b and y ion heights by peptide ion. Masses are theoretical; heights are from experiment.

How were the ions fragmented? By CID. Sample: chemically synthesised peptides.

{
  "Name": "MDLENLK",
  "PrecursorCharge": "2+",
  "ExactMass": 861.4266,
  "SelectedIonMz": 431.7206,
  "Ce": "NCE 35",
  "MZ": [147.113,247.075,260.197,308.687,360.159,374.240,489.201,503.282,603.244,616.366,716.328,731.393],
  "rel": [40,400,30,20,90,100,30,210,20,1000,30,930],
  "ion": ["y1","b2","y2","y5++","b3","y3","b4","y4","b5","y5","b6","y6"]
}

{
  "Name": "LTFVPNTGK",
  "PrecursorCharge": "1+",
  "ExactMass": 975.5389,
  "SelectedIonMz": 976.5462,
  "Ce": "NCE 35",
  "MZ": [305.182,419.225,461.276,516.278,615.346,672.372,762.414,773.419,830.441,863.462],
  "rel": [30,20,20,1000,70,20,100,20,20,20],
  "ion": ["y3","y4","b4","y5","y6","b6","y7","b7","b8","y8"]
}

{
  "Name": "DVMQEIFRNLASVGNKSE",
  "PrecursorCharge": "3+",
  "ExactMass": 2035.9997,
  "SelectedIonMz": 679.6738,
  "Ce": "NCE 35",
  "MZ": [215.103,235.092,346.143,360.680,363.187,396.198,474.202,477.230,510.253,534.252,567.274,587.812,603.244,623.816,633.320,659.335,661.347,702.851,716.328,717.889,720.352,752.385,780.896,782.410,791.389,837.917,846.439,863.397,901.965,904.473,911.959,945.481,1018.516,1019.498,1133.541,1246.625,1317.662,1503.762],
  "rel": [11,32,11,21,21,11,11,116,53,947,242,42,116,400,179,842,168,189,32,32,505,116,168,84,305,63,42,42,200,32,168,1000,11,32,53,32,21,32],
  "ion": ["b2","y2","b3","y7++","y3","y8++","b4","y4","b8++","y5","b9++","y11++","b5","b10++","y6","b11++","y12++","b12++","b6","y13++","y7","b13++","b14++","y14++","y8","b15++","y15++","b7","b16++","y9","y16++","b17++","y10","b8","b9","b10","b11","b13"]
}

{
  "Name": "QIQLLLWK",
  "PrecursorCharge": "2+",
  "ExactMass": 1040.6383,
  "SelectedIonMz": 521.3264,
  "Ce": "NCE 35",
  "MZ": [242.150,333.192,400.755,446.276,559.360,596.377,672.444,709.461,800.503,895.540,913.587],
  "rel": [59,647,647,1000,353,118,235,177,412,59,59],
  "ion": ["b2","y2","y6++","y3","y4","b5","y5","b6","y6","b7","y7"]
}

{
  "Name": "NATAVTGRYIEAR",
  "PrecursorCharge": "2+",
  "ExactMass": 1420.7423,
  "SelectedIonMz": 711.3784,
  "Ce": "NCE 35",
  "MZ": [246.156,287.135,358.172,375.199,457.241,483.262,488.283,524.283,558.288,568.315,588.804,615.310,618.838,651.346,654.357,771.411,864.469,934.474,965.516,1047.558,1064.585,1176.601,1247.638],
  "rel": [500,20,30,30,20,10,30,10,20,30,10,10,40,90,40,50,20,30,20,180,20,1000,130],
  "ion": ["y2","b3","b4","y3","b5","y8++","y4","b10++","b6","y10++","b11++","b7","y11++","y5","y12++","b8","y7","b9","y8","b10","y9","b11","b12"]
}

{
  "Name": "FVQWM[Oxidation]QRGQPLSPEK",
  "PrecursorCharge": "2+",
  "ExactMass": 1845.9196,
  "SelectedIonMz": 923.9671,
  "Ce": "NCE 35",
  "MZ": [373.208,460.240,670.377,800.899,850.433,850.914,855.457,1139.617,1177.557,1387.694,1474.726],
  "rel": [400,300,900,200,200,400,200,100,1000,400,600],
  "ion": ["y3","y4","y6","y13++","y14++","b14++","y8","y10","b9","b11","b12"]
}

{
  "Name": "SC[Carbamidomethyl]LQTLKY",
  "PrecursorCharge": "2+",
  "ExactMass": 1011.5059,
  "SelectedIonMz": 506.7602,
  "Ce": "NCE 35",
  "MZ": [182.081,248.070,310.176,326.687,361.154,383.229,416.223,423.260,463.244,489.213,524.308,590.260,652.366,703.344,765.451,831.439],
  "rel": [580,370,490,50,160,20,440,110,100,430,280,100,300,1000,700,610],
  "ion": ["y1","b2","y2","y5++","b3","y6++","b7++","y3","y7++","b4","y4","b5","y5","b6","y6","b7"]
}

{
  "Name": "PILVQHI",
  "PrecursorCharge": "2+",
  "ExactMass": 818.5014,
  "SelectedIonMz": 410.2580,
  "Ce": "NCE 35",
  "MZ": [132.102,211.144,269.161,324.228,344.711,361.732,397.219,423.297,496.288,551.355,609.372,688.414,722.456],
  "rel": [20,370,60,130,300,20,50,30,200,40,1000,80,70],
  "ion": ["y1","b2","y2","b3","b6++","y6++","y3","b4","y4","b5","y5","b6","y6"]
}

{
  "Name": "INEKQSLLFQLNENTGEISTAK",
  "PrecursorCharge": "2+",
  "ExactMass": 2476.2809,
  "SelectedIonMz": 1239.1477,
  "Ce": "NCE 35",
  "MZ": [357.177,406.230,485.272,519.314,613.330,648.356,700.362,702.852,705.378,714.896,779.417,806.425,813.446,836.439,886.963,915.473,920.468,926.531,932.986,979.995,997.015,1036.537,1049.511,1061.063,1073.599,1080.053,1125.584,1130.576,1163.554,1166.095,1182.606,1201.658,1276.638,1314.742,1404.697,1428.785,1551.765,1557.827,1664.849,1671.870,1772.918,1777.933,1829.939,1864.965,1958.982,1993.024],
  "rel": [10,90,30,120,160,40,80,20,140,20,30,130,250,10,20,30,300,370,20,40,30,20,230,360,400,40,130,30,760,60,100,330,630,320,620,150,1000,170,680,110,80,160,40,270,140,150],
  "ion": ["b3","y4","b4","y5","b5","y6","b6","y13++","y7","b12++","b13++","y8","b7","b14++","b15++","b16++","y9","b8","y17++","b17++","y18++","b18++","y10","y19++","b9","b19++","y20++","b20++","y11","b21++","y21++","b10","y12","b11","y13","b12","y14","b13","y15","b14","b15","y16","b16","y17","b17","y18"]
}

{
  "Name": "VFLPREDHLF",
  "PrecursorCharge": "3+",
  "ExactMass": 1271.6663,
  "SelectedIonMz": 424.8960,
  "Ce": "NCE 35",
  "MZ": [166.086,247.144,279.170,360.228,408.704,416.229,457.281,497.759,513.772,554.301,587.306],
  "rel": [30,190,30,30,20,70,210,80,1000,90,470],
  "ion": ["y1","b2","y2","b3","y6++","y3","b4","b8++","y8++","b9++","y9++"]
}

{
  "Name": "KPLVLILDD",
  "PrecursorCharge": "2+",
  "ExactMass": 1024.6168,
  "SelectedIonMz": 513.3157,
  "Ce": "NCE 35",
  "MZ": [226.155,249.072,339.239,362.156,389.283,438.307,446.797,475.240,551.392,588.324,664.476,687.392,777.560,800.476,892.587],
  "rel": [40,470,40,350,100,580,610,180,290,390,890,30,1000,70,340],
  "ion": ["b2","y2","b3","y3","b7++","b4","b8++","y4","b5","y5","b6","y6","b7","y7","b8"]
}

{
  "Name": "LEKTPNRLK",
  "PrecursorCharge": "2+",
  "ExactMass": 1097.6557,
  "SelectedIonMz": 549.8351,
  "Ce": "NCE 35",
  "MZ": [243.134,260.197,314.200,342.190,364.724,371.229,416.298,420.240,428.772,472.277,476.782,493.293,530.341,569.329,627.394,683.372,728.441,839.473,856.536,952.557],
  "rel": [82,21,10,52,72,144,10,309,732,423,124,165,41,21,1000,31,577,52,144,82],
  "ion": ["b2","y2","y5++","b6++","y6++","b3","y3","b7++","y7++","b4","b8++","y8++","y4","b5","y5","b6","y6","b7","y7","b8"]
}

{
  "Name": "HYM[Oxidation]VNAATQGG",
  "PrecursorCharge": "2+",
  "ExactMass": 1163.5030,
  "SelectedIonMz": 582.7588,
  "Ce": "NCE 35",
  "MZ": [261.119,301.130,362.167,366.660,402.179,433.204,448.165,452.703,504.241,516.732,545.243,547.233,618.284,661.276,717.353,732.313,803.350,904.398,1032.457],
  "rel": [110,20,210,40,170,110,20,590,70,400,1000,130,50,70,20,190,520,270,20],
  "ion": ["y3","b2","y4","b6++","b7++","y5","b3","b8++","y6","b9++","b10++","b4","y7","b5","y8","b6","b7","b8","b9"]
}

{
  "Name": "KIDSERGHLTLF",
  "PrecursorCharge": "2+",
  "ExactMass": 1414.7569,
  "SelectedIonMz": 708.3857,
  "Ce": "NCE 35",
  "MZ": [279.170,357.213,462.238,493.302,518.780,530.283,569.304,573.288,587.796,625.846,630.361,644.338,687.382,729.389,786.410,843.484,923.469,972.526,1036.553,1059.558,1137.601,1174.585,1287.669],
  "rel": [20,60,40,10,230,20,400,30,50,1000,20,80,30,40,20,70,130,20,150,150,10,140,50],
  "ion": ["y2","b3","b8++","y4","b9++","y9++","b10++","b5","y10++","b11++","y5","y11++","y6","b6","b7","y7","b8","y8","b9","y9","b10","y10","y11"]
}